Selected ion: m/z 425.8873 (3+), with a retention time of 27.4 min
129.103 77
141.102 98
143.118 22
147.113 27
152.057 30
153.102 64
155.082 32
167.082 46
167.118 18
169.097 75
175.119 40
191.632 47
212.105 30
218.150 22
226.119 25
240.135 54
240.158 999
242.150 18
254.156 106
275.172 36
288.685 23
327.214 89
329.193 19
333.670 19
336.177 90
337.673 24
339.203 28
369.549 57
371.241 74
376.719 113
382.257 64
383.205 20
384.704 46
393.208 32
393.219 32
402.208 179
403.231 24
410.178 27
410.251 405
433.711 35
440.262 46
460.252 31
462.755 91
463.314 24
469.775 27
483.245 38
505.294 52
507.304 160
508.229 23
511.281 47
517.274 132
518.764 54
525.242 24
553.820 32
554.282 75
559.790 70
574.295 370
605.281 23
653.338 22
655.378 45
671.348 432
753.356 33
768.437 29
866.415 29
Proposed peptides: {"APAAVAEKS[+79.9663]PVR": "99%"}
Mods: phosphorylation on S9
Formula: C52H91N16O19P
Precursor mass error: +1.3 ppm
Matched intensity: 18%
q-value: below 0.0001
Neutral mass: 1274.640 Da
Residues whose order the peaks leave open: A6-E7, K8-S9, P10-V11
Peak assignments:
141.102 → a2
169.097 → b2
175.119 → y1
240.135 → b3
333.670 → y5++
371.241 → y3
402.208 → y11+++
433.711 → y7++
440.262 → y4-H3PO4
469.775 → y9-H3PO4++
483.245 → y8++
505.294 → y10-H3PO4++
518.764 → y9++
553.820 → y11-H3PO4++
554.282 → y10++
768.437 → y7-H3PO4
866.415 → y7

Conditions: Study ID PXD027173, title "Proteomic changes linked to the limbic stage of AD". The analysed material came from Homo sapiens. The proteins had been digested by trypsin. Instrument and fragmentation method: Q Exactive HF, HCD.